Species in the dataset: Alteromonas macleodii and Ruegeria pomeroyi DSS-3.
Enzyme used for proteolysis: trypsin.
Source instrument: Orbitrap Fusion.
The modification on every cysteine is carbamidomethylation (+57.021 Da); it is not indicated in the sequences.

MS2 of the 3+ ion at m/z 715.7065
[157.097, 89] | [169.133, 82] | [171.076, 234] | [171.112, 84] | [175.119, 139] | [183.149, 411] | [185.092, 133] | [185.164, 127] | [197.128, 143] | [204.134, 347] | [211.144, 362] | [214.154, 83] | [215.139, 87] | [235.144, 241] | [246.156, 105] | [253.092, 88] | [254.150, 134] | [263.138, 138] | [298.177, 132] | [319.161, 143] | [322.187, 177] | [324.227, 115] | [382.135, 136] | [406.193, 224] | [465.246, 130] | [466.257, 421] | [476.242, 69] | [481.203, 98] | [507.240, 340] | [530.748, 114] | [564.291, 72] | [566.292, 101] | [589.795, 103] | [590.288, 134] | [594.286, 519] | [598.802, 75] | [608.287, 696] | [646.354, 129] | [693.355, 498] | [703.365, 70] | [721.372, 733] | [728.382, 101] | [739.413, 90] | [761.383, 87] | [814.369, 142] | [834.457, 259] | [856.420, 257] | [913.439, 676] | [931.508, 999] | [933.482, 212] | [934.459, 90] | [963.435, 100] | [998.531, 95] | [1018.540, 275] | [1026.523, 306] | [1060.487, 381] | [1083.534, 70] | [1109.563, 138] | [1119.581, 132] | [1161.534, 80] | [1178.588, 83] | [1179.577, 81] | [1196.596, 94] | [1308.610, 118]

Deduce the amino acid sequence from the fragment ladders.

Taking the precursor at m/z 715.7065 with its charge of 3+, we get a neutral mass of 2144.098 Da.

The y ladder begins at 19.018 (water plus a proton) and is read from the C-terminus:
y2 204.134: +185.116 = maybe G + K; order not shown
y3 319.161: +115.027 = D
y4 406.193: +87.032 = S
y5 507.240: +101.047 = T
y6 608.287: +101.047 = T
y7 721.372: +113.085 = L/I
y8 834.457: +113.085 = L/I
y9 931.508: +97.051 = P
y10 1018.540: +87.032 = S
y11 1119.581: +101.041 = T
Delta (MH+ - last y): 1025.52 = a gap that this step does not resolve

b-ion series, N-terminus onward, starting at 1.007 (a proton):
b(n) 465.246: +464.239 = a gap that this step does not resolve
b(n) 594.286: +129.040 = E
b(n) 693.355: +99.069 = V
b(n) 856.420: +163.065 = Y
b(n) 913.439: +57.019 = G
b(n) 1026.523: +113.084 = L/I

The steps fix <464.239>EVYGLTSPLLTTSD<185.116>, where a mass stands for residues that they leave open. Each L may be isoleucine.

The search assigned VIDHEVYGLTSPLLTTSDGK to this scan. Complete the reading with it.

VIDH accounts for the 464.239 gap (calc. 464.238).
GK accounts for the 185.116 gap (calc. 185.116).
The peptide's calculated mass is 2144.100 Da.

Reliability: confident
Peak identities: int(SP-CO) at 157.097 | int(GL) at 171.112 | int(PL-CO) at 183.149 | int(SP) at 185.092 | a2 at 185.164 | int(LT-H2O) at 197.128 | y2 at 204.134 | int(PL) at 211.144 | int(LT) at 215.139 | int(VY-CO) at 235.144 | int(DH) at 253.092 | int(VY) at 263.138 | int(SPL) at 298.177 | y3 at 319.161 | int(PLL) at 324.227 | int(DHE) at 382.135 | y4 at 406.193 | b4 at 465.246 | y9++ at 466.257 | int(DHEV) at 481.203 | y5 at 507.240 | b10++ at 564.291 | a5 at 566.292 | b5 at 594.286 | b11-H2O++ at 598.802 | y6 at 608.287 | b6 at 693.355 | y7-H2O at 703.365 | y7 at 721.372 | y8 at 834.457 | b7 at 856.420 | b8 at 913.439 | y9 at 931.508 | a9 at 998.531 | y10 at 1018.540 | b9 at 1026.523 | b10-H2O at 1109.563 | y11 at 1119.581 | b11-H2O at 1196.596
Further peaks fit a co-eluting peptide: QIALANQVFTPSDDAVTEAR (3+, m/z 716.03): y1 at 175.119 | y2 at 246.156 | y4 at 476.242 | y6 at 646.354 | b7 at 739.413 | y7 at 761.383 | y9 at 963.435 | y10 at 1060.487 | y11 at 1161.534 | y12 at 1308.610